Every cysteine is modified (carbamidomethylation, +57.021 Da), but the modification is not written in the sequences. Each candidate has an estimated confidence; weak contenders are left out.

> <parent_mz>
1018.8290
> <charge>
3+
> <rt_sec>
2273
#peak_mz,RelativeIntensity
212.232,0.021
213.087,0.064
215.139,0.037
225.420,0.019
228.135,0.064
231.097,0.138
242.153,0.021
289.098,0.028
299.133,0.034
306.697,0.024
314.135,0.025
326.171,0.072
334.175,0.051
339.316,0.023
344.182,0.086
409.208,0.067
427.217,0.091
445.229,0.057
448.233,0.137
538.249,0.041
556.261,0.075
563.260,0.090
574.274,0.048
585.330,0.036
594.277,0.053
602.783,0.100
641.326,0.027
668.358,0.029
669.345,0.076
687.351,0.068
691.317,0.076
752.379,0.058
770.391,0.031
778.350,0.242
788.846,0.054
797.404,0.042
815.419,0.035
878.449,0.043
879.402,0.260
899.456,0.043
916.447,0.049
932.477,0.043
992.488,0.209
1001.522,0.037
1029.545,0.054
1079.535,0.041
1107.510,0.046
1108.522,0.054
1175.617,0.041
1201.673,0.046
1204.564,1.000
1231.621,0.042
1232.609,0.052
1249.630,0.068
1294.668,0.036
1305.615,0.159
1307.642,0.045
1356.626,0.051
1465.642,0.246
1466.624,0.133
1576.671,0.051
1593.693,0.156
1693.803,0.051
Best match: TELTELQTLYGLVQCTPDLTSQDCLR - 99%
Modified residues: only the fixed ones
Calculated monoisotopic mass: 3053.4686 Da
Precursor mass error: -1.1 ppm
Neutral mass: 3053.465 Da
Order not shown by the fragments: T1-E2, T8-L9, Y10-G11, L12-V13, C24-R26
Fragment annotation: 213.09 b2-18 | 215.14 internal LT | 228.14 internal VQ | 231.10 b2 | 289.10 internal QC | 314.14 internal TPD | 326.17 b3-18 | 334.18 internal LYG | 344.18 b3 | 427.22 b4-18 | 445.23 b4 | 448.23 y3 | 556.26 b5-18 | 563.26 y4 | 574.27 b5 | 594.28 y10-17(2+) | 602.78 y10(2+) | 669.35 b6-18 | 687.35 b6 | 691.32 y5 | 778.35 y6 | 788.85 y13-17(2+) | 797.40 b7-18 | 815.42 b7 | 879.40 y7 | 992.49 y8 | 1029.55 b9 | 1107.51 y9 | 1108.52 y9 M+1 | 1204.56 y10 | 1231.62 b11-18 | 1232.61 b11-17 | 1249.63 b11 | 1305.62 y11 | 1465.64 y12 | 1576.67 y13-17 | 1593.69 y13

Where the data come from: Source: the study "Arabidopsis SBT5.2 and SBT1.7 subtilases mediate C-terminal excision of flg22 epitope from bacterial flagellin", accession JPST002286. Sample conditions: organism: Arabidopsis thaliana; strain: Columbia; material: native 2D gel piece of submerged culture medium; genotype: wild type; medium: B5 liquid medium with 1% sucrose; extract: in-gel Lys-C/trypsin digest. The proteins had been digested by trypsin. The instrument was Q Exactive, and the fragmentation method was HCD.